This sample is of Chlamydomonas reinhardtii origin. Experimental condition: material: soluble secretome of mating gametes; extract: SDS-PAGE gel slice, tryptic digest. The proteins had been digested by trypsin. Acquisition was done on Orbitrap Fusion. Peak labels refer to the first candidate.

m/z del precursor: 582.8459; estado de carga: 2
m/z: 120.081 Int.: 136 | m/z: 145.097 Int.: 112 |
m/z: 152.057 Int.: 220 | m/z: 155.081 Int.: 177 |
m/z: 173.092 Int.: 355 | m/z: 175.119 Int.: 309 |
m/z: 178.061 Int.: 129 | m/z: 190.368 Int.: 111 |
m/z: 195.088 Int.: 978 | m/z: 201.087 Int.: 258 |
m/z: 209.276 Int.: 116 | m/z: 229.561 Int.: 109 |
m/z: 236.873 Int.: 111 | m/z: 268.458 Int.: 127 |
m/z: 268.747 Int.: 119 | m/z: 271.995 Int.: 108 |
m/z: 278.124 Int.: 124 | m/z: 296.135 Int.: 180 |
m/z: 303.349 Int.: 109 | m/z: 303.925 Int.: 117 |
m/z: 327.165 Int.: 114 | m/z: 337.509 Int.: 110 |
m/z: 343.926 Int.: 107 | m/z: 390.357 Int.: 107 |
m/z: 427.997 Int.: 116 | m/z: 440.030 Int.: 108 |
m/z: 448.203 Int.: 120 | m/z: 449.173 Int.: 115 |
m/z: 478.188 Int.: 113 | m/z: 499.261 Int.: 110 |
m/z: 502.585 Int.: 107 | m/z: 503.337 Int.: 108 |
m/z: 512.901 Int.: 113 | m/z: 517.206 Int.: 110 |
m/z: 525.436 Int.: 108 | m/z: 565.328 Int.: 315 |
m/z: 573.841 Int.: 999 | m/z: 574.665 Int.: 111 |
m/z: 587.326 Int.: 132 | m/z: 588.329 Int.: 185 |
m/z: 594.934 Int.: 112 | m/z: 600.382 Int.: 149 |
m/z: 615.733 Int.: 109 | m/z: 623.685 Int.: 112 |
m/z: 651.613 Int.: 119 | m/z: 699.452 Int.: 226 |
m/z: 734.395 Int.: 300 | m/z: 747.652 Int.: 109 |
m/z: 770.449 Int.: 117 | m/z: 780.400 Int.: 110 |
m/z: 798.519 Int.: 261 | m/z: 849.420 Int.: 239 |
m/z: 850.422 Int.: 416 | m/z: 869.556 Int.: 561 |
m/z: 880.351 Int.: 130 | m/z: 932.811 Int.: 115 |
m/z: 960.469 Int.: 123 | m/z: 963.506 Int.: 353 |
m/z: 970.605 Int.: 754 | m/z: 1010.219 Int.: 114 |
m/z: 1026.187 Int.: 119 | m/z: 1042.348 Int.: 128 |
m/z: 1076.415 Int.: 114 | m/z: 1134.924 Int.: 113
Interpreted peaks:
175.119 → y1
195.088 → b2
278.124 → b3-H2O
296.135 → b3
573.841 → precursor-H2O++
600.382 → y5
699.452 → y6
798.519 → y7
869.556 → y8
970.605 → y9
Interpretation: GHTAVVQALLR
Estimated probability: 0.99
Mods: none; Molecular formula: C51H89N17O14; Theoretical neutral mass: 1163.6775 Da; Precursor error: -0.2 ppm; Share of listed intensity explained: 37%; Cleavages seen: 6 of 10; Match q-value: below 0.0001; Residues the ladder does not order: G1-H2, Q7-L10